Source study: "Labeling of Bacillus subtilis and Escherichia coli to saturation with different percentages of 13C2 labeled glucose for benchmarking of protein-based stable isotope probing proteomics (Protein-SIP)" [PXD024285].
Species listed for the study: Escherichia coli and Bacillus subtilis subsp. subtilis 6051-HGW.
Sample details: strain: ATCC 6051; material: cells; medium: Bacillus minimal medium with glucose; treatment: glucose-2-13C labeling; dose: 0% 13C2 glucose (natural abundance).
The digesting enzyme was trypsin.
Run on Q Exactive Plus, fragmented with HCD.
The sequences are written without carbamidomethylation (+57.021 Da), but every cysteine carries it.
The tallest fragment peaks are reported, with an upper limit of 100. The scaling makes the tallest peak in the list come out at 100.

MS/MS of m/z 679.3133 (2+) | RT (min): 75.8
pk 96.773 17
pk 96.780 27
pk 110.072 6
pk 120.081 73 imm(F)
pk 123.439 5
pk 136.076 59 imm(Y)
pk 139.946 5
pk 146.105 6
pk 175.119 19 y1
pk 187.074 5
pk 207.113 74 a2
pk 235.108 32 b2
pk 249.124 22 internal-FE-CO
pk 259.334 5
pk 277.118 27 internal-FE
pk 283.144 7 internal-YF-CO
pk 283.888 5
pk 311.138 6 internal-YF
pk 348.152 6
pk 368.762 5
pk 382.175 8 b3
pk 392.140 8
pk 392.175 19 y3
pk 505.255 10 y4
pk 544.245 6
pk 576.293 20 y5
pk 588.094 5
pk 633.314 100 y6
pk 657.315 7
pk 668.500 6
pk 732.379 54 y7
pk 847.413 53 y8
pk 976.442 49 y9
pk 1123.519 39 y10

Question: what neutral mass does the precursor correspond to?
Result 1356.612 Da; calc: (m/z − 1.00728) × 2.

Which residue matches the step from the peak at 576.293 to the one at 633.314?
The step is 57.021; glycine (G) has residue mass 57.021 and matches it.

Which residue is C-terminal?
Arginine (R).

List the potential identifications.
AYFEDVGALGCR
Estimated probability: 99%

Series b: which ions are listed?
b2 and b3.